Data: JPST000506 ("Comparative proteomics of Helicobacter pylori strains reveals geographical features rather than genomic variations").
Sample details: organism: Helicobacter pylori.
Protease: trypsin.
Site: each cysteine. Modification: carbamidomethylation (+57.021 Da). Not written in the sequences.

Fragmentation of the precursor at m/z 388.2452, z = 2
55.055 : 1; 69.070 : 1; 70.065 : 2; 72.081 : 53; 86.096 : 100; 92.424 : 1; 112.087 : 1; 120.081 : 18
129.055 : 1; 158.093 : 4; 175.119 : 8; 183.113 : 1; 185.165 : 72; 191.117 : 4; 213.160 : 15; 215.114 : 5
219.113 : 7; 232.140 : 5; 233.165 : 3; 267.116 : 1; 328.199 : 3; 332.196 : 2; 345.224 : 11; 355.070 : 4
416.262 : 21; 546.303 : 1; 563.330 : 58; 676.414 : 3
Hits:
- VIFAIGR | very high
Modified residues: none | Molecular formula: C37H62N10O8 | Monoisotopic mass: 774.4752 Da | Species: Helicobacter pylori | Observed mass: 774.476 Da
Fragment ions: {"imm L/I": 86.096, "a2": 185.165, "y5": 563.330, "imm V": 72.081, "y4": 416.262, "imm F": 120.081, "b2": 213.160, "y3": 345.224, "y1": 175.119, "int. FA": 219.113, "y2": 232.140, "y2-NH3": 215.114, "y1-NH3": 158.093, "int. FA-CO": 191.117, "y3-NH3": 328.199, "y6": 676.414, "int. IFA": 332.196, "y5-NH3": 546.303, "imm R-NH3": 112.087}